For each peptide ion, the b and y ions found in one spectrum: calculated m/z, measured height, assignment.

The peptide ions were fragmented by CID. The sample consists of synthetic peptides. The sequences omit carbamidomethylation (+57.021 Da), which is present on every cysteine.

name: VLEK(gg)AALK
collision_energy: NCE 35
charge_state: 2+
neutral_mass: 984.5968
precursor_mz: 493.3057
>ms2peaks
147.113  100 (y1+)
213.160  230 (b2+)
260.197  80 (y2+)
292.674  10 (b4++)
331.234  100 (y3+)
342.202  50 (b3+)
387.229  90 (y6++)
402.271  120 (y4+)
420.253  30 (b7++)
443.771  360 (y7++)
584.340  90 (b4+)
644.409  260 (y5+)
655.377  70 (b5+)
726.414  130 (b6+)
773.452  1000 (y6+)
839.499  490 (b7+)
886.536  60 (y7+)
END

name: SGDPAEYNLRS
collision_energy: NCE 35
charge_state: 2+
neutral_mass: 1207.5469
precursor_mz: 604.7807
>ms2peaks
260.088  50 (b3+)
262.151  40 (y2+)
357.140  10 (b4+)
375.235  30 (y3+)
428.178  50 (b5+)
475.241  1000 (y8++)
489.278  100 (y4+)
532.754  130 (y9++)
552.259  380 (b10++)
557.220  180 (b6+)
561.265  20 (y10++)
652.341  220 (y5+)
720.284  60 (b7+)
781.384  90 (y6+)
834.326  20 (b8+)
852.421  40 (y7+)
947.411  30 (b9+)
949.474  130 (y8+)
END

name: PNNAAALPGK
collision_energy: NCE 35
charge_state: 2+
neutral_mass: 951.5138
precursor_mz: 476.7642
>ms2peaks
147.113  30 (y1+)
204.134  80 (y2+)
212.103  210 (b2+)
301.187  1000 (y3+)
326.146  150 (b3+)
397.183  190 (b4+)
414.271  210 (y4+)
428.238  30 (y9++)
468.220  920 (b5+)
485.308  150 (y5+)
539.257  100 (b6+)
556.345  440 (y6+)
627.382  210 (y7+)
652.341  230 (b7+)
741.425  370 (y8+)
749.394  20 (b8+)
806.416  30 (b9+)
855.468  130 (y9+)
END